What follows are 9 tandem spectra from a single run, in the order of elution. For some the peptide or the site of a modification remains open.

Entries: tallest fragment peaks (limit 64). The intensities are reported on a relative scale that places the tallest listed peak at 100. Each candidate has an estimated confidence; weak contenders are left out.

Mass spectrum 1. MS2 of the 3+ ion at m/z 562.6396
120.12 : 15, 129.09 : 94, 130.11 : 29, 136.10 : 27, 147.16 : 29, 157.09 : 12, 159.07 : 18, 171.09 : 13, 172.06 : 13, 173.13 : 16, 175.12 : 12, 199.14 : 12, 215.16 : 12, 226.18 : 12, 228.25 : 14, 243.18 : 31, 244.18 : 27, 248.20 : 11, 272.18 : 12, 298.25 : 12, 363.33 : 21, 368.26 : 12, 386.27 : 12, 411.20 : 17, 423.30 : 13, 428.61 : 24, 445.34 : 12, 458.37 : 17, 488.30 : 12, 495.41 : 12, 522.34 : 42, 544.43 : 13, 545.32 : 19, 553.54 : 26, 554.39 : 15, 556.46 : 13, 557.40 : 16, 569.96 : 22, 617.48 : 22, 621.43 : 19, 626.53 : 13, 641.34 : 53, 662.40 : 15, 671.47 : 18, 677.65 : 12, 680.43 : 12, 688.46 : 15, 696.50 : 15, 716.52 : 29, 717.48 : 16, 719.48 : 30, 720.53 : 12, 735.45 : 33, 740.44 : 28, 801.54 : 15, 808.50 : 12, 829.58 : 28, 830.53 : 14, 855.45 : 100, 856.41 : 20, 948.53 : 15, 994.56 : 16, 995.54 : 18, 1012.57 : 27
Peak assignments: {"a1 or y1-H2O": 129.09, "y7": 719.48, "b6": 716.52, "y1": 147.16, "b7": 829.58, "Imm-Y": 136.10, "b5": 617.48, "b10++": 569.96, "y3": 363.33, "b6 isotope": 717.48, "y6": 662.40, "b13-H2O++": 696.50, "b7 isotope": 830.53, "b11++": 626.53, "precursor-H2O+++": 556.46, "y7 isotope": 720.53}
Peptide candidates:
#1 RTVPYVLHGDLASEK at M+1 (prob. 99%)
Bonds covered: 9 of 14
Neutral mass: 1684.897 Da (M+1 peak)

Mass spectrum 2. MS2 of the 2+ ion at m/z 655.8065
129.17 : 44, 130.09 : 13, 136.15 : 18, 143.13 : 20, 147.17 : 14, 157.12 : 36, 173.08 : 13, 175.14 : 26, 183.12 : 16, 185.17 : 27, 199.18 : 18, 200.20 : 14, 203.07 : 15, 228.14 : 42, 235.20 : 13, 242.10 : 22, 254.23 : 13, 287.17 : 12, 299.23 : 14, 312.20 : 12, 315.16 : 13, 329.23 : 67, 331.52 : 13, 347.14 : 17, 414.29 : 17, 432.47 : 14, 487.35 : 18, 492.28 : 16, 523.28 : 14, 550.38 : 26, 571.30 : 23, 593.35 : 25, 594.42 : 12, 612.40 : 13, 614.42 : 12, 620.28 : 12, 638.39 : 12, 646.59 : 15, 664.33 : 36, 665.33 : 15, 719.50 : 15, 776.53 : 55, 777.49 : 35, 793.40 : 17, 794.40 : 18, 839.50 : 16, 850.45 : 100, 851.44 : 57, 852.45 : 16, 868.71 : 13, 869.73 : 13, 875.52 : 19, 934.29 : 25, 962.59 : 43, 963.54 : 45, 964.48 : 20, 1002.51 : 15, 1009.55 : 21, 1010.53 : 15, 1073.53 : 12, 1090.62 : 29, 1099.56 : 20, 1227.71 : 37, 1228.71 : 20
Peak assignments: {"y8": 850.45, "y3": 329.23, "y8 isotope": 851.44, "y9": 963.54, "y6": 664.33, "y1-H2O": 157.12, "b2-H2O": 185.17, "y1 or a2": 175.14, "y5": 593.35, "b3-H2O": 242.10, "y9 isotope": 964.48, "Imm-Y": 136.15, "b4": 347.14, "y7": 793.40, "y4": 492.28, "precursor-H2O++": 646.59, "y6 isotope": 665.33, "b2": 203.07, "y3-NH3": 312.20, "y5 isotope": 594.42}
Peptide candidates:
#1 DSGSIGEATYPGR at M+1 (prob. 99%)
Bonds covered: 8 of 12
Neutral mass: 1309.598 Da (M+1 peak)

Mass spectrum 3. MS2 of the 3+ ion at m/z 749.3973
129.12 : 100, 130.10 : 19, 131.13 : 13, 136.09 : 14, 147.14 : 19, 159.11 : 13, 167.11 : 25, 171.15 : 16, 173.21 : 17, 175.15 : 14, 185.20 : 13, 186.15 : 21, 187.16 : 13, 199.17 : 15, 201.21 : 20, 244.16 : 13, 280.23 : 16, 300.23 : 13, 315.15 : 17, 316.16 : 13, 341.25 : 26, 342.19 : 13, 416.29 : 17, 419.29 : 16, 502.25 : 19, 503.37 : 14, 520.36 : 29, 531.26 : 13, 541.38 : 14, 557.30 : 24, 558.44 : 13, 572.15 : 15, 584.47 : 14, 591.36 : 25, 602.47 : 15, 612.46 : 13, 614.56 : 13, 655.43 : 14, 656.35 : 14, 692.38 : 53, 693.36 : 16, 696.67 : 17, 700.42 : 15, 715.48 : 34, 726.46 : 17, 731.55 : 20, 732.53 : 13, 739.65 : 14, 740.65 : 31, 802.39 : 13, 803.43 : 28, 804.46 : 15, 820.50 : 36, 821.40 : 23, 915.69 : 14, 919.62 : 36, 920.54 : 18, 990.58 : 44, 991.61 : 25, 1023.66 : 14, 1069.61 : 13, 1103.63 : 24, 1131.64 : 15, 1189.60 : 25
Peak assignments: {"y1-H2O": 129.12, "y7": 692.38, "y10": 990.58, "y9": 919.62, "y8": 820.50, "b7": 715.48, "y5": 520.36, "y8-NH3": 803.43, "y6": 591.36, "y10 isotope": 991.61, "y11": 1103.63, "y8 isotope": 821.40, "y2-NH3": 201.21, "y1": 147.14, "y9 isotope": 920.54, "b4": 416.29, "y4": 419.29, "y7 isotope": 693.36, "b11++": 572.15, "b6": 602.47, "y8-NH3 isotope": 804.46, "y18++": 915.69, "b2": 159.11, "b5": 531.26}
Peptide candidates:
#1 SAKEDAIKNGQIAVQTATSNAK at M+1 (prob. 98%)
Bonds covered: 14 of 21
Neutral mass: 2245.170 Da (M+1 peak)

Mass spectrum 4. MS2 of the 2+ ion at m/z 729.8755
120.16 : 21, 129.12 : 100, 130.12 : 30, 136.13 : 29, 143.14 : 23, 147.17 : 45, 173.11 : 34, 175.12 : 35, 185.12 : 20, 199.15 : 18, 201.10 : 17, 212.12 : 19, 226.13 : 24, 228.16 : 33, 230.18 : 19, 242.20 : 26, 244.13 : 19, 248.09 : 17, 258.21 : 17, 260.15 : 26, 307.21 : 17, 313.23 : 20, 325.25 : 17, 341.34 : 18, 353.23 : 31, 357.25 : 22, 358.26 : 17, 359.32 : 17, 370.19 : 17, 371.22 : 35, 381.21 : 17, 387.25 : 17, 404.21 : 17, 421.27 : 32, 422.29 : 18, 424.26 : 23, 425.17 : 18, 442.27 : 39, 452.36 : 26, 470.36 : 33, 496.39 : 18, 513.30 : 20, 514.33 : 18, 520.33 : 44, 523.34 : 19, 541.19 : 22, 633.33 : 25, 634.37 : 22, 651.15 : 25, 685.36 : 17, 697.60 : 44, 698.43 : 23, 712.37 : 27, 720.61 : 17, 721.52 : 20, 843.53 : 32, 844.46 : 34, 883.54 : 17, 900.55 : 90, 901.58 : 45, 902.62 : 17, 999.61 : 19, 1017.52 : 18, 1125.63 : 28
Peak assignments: {"y1-H2O": 129.12, "y8": 900.55, "y1": 147.17, "y8 isotope": 901.58, "y4": 520.33, "b5-NH3": 442.27, "b2": 173.11, "y7": 843.53, "y3": 421.27, "b8": 712.37, "y5": 633.33, "b6-NH3": 541.19, "y9": 999.61, "b3": 230.18, "b3-H2O": 212.12, "precursor-H2O++": 720.61, "y8-NH3": 883.54, "y2": 307.21, "y3-NH3": 404.21}
Peptide candidates:
#1 ATGDNVGPLIVNC[Carbamidomethyl]K at M+1 (prob. 99%)
Bonds covered: 11 of 13
Neutral mass: 1457.736 Da (M+1 peak)

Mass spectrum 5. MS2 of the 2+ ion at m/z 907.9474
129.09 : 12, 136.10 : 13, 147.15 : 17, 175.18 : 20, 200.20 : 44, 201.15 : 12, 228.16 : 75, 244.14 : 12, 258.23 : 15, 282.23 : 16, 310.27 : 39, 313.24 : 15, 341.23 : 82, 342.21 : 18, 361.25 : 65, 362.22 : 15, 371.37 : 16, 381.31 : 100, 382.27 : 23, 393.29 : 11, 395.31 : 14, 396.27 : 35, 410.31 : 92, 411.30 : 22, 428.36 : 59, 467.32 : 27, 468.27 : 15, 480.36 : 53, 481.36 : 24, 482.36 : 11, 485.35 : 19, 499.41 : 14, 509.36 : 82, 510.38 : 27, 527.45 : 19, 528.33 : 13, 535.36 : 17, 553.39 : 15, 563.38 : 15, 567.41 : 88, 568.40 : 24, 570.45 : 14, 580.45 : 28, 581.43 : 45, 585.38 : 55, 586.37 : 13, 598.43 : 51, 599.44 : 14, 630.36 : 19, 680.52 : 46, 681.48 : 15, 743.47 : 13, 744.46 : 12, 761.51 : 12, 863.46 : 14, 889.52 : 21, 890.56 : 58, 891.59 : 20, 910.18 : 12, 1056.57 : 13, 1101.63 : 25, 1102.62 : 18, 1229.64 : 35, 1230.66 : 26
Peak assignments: {"b3-H2O": 381.31, "b5-H2O": 567.41, "b5": 585.38, "y9": 1229.64, "y9 isotope": 1230.66, "y8": 1101.63, "y1": 175.18, "y8 isotope": 1102.62, "a3": 371.37, "b5 isotope": 586.37, "Imm-Y": 136.10, "b9": 1056.57}
Peptide candidates:
#1 IREADQPFVYYQER at M+1 (prob. 35%)
Neutral mass: 1813.880 Da (M+1 peak)

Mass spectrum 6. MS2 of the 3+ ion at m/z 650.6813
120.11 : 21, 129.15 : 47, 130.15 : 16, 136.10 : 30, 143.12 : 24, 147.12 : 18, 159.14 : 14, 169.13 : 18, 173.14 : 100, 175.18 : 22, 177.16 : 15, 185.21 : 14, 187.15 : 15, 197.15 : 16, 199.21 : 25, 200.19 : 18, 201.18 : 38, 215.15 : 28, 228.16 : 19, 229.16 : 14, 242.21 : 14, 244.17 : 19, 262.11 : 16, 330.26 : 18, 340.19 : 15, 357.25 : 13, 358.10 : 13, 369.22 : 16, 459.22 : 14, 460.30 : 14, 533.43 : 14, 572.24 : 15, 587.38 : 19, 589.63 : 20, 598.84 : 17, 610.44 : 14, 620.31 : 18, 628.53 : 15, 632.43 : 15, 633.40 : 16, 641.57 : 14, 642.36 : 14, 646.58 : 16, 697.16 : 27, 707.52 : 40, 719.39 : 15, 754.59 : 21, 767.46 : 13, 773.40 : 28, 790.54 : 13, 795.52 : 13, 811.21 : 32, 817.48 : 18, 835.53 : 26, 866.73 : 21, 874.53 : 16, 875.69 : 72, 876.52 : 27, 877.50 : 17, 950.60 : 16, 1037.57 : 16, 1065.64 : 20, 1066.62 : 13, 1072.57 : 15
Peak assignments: {"a2": 173.14, "y14++": 875.69, "y5": 707.52, "b2": 201.18, "y13++": 811.21, "y11++": 697.16, "y6": 835.53, "y1": 175.18, "y12++": 754.59, "y8": 1065.64, "b3": 330.26, "y7": 950.60, "y10++": 646.58, "y2": 369.22, "y2++": 185.21, "y8++": 533.43, "y4": 610.44, "y8 isotope": 1066.62}
Peptide candidates:
#1 TVELDTLLDDKPIQH[Carbamidomethyl]R (prob. 90%)
Precursor error: +0.1 ppm
Bonds covered: 12 of 15
Neutral mass: 1949.022 Da

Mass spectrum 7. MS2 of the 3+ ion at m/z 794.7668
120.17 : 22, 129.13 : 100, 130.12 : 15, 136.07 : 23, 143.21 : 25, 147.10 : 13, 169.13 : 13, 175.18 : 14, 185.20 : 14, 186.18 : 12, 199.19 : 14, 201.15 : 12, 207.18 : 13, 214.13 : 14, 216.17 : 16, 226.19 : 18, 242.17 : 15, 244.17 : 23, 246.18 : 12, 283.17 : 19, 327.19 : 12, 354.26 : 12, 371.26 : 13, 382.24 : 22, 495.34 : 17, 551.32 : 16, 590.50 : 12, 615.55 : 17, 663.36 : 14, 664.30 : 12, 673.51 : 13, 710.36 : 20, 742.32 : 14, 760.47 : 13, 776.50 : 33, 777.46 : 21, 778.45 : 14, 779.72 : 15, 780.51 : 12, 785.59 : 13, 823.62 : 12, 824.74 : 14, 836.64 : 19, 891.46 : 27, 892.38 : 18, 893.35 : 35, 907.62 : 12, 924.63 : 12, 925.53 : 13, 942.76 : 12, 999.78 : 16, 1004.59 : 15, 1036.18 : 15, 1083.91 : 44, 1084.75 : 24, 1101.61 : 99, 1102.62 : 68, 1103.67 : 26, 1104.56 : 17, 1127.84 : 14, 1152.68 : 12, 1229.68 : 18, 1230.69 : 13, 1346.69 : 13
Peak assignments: {"y9": 1101.61, "y9 isotope": 1102.62, "y19++": 1083.91, "y15++": 893.35, "y6": 776.50, "y7": 891.46, "y6 isotope": 777.46, "b7": 710.36, "y14++": 836.64, "y7 isotope": 892.38, "y10": 1229.68, "y10++": 615.55, "y9++": 551.32, "y17++": 999.78, "b2": 216.17, "y5": 663.36, "y1": 175.18, "b2-NH3": 199.19, "y10 isotope": 1230.69, "b9": 924.63, "b8": 823.62, "y16++": 942.76, "b11": 1152.68, "y2": 246.18}
Peptide candidates:
#1 KSPANVIITLDKPLDLQC[Carbamidomethyl]EAR at M+1 (prob. 99%)
Bonds covered: 14 of 20
Neutral mass: 2381.279 Da (M+1 peak)

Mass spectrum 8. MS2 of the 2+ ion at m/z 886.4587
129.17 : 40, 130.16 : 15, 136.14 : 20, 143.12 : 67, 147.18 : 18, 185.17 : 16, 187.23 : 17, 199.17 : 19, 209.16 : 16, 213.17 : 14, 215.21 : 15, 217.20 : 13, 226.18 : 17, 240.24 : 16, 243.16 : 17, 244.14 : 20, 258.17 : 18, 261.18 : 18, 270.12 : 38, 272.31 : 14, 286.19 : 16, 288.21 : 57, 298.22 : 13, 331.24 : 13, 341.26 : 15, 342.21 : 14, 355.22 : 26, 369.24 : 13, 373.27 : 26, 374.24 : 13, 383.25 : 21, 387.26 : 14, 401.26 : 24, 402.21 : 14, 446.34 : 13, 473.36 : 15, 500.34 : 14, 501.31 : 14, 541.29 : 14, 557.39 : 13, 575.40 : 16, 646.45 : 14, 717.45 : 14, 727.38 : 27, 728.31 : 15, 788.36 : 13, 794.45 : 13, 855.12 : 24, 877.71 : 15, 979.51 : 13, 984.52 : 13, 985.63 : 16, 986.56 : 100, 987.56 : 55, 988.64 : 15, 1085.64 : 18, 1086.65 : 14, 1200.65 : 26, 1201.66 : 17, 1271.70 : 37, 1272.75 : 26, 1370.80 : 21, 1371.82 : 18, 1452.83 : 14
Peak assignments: {"y10": 986.56, "b3": 288.21, "y10 isotope": 987.56, "y1-H2O": 129.17, "b3-H2O": 270.12, "y13": 1271.70, "y13 isotope": 1272.75, "a4": 373.27, "y12": 1200.65, "b4": 401.26, "y14": 1370.80, "b4-H2O": 383.25, "b2-H2O": 199.17, "y14 isotope": 1371.82, "y1": 147.18, "y11": 1085.64, "y12 isotope": 1201.66, "y5": 575.40, "y7": 717.45, "b5": 500.34, "y6": 646.45, "y11 isotope": 1086.65, "y4": 446.34, "y8": 788.36, "b2": 217.20}
Peptide candidates:
#1 ESAIVADVPTAAAEADLK at M+1 (prob. 98%)
Bonds covered: 13 of 17
Neutral mass: 1770.903 Da (M+1 peak)

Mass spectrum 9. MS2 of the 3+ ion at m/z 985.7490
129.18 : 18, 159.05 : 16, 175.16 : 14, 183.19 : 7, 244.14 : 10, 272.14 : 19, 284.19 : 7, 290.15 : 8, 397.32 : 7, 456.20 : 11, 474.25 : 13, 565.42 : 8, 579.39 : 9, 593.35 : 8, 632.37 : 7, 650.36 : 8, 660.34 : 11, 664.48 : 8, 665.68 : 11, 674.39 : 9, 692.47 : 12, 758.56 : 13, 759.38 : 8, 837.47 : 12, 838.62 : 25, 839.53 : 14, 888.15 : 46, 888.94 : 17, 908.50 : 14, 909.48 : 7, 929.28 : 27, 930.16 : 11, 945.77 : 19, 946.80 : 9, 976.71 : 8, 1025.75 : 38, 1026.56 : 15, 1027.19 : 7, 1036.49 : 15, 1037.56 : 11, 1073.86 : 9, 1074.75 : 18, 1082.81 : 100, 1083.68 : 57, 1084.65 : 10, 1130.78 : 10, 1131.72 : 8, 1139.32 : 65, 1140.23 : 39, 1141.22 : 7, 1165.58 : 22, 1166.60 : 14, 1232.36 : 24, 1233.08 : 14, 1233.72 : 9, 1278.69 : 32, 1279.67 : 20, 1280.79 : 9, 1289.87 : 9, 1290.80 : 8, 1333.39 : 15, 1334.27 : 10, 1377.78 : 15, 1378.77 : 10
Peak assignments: {"y18++": 1082.81, "y19++": 1139.32, "y15++": 888.15, "y17++": 1025.75, "y14++": 838.62, "y20++": 1232.36, "y16++": 945.77, "b2-H2O": 272.14, "Imm-W": 159.05, "y22++": 1333.39, "y1": 175.16, "b4-H2O": 474.25, "y13++": 758.56, "b5-H2O": 660.34, "y21++": 1289.87, "b2": 290.15, "y5": 650.36, "y5-H2O": 632.37}
Peptide candidates:
#1 EC[Carbamidomethyl]SDWLNC[Carbamidomethyl]DVC[Carbamidomethyl]GQGYSLMETAFRR at M+1 (prob. 95%)
Bonds covered: 12 of 23
Neutral mass: 2954.225 Da (M+1 peak)

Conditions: Sample species: Exaiptasia diaphana. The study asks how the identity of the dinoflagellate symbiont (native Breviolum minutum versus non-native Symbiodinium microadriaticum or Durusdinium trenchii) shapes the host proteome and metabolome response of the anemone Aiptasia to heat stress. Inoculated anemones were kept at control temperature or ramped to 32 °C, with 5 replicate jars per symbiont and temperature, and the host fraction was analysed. The sample: material: host tissue fraction (symbionts removed). The digestion used trypsin. Setup: Orbitrap Fusion Lumos, HCD. Fragments were measured at unit resolution, so match them within 0.5 m/z.